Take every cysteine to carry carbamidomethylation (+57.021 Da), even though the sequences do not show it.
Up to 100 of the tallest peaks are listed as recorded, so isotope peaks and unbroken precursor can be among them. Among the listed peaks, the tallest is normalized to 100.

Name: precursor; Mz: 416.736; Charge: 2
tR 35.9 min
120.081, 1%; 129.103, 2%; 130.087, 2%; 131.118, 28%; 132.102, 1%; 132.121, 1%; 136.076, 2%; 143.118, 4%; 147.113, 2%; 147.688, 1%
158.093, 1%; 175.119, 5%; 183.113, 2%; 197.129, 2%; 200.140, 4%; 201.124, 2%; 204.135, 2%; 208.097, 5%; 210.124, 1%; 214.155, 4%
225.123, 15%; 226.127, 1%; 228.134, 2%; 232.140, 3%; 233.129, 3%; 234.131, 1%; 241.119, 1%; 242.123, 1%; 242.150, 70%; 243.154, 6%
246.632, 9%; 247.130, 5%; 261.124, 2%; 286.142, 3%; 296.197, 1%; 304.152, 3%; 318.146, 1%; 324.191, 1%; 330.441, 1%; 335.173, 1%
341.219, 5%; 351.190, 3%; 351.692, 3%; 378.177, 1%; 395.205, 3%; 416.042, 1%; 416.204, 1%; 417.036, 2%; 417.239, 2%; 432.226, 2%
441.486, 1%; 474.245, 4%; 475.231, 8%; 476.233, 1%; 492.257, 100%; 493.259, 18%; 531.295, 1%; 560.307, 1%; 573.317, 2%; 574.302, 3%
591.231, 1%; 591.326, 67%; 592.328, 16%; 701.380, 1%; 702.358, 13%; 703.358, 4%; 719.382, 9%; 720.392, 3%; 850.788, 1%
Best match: LQVPYGR
Conf.: 99%
Theoretical neutral mass: 831.4603 Da | Intensity explained: 82% | Backbone bonds with an ion: 6 of 6 | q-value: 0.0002 | Protein's organism: Aspergillus oryzae | Stretches of unproven order: none
What each peak is:
imm. Y 136.08
y(1)-NH3+ 158.09
y(1)+ 175.12
VP internal 197.13
QV-CO internal 200.14
a(2)+ 214.16
b(2)-NH3+ 225.12
b(2)-NH3+ M+1 226.13
QV internal 228.13
y(2)+ 232.14
PY-CO internal 233.13
PY-CO internal M+1 234.13
b(2)+ 242.15
b(2)+ M+1 243.15
y(4)++ 246.63
y(4)++ M+1 247.13
PY internal 261.12
PYG internal 318.15
b(3)-NH3+ 324.19
b(3)+ 341.22
y(3)-NH3+ 378.18
y(3)+ 395.21
y(4)-H2O+ 474.25
y(4)-NH3+ 475.23
y(4)-NH3+ M+1 476.23
y(4)+ 492.26
y(4)+ M+1 493.26
y(5)-NH3+ 574.30
y(5)+ 591.33
y(5)+ M+1 592.33
y(6)-NH3+ 702.36
y(6)-NH3+ M+1 703.36
y(6)+ 719.38
y(6)+ M+1 720.39

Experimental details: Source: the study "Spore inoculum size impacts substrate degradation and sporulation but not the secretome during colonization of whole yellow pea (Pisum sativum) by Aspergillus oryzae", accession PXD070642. The study covers Lathyrus oleraceus and Aspergillus oryzae RIB40. Sample conditions: material: aqueous extract of colonized pea; time: 7 days; medium: whole yellow pea (solid-state fermentation). Proteins were proteolysed with trypsin. The data come from Orbitrap Exploris 480.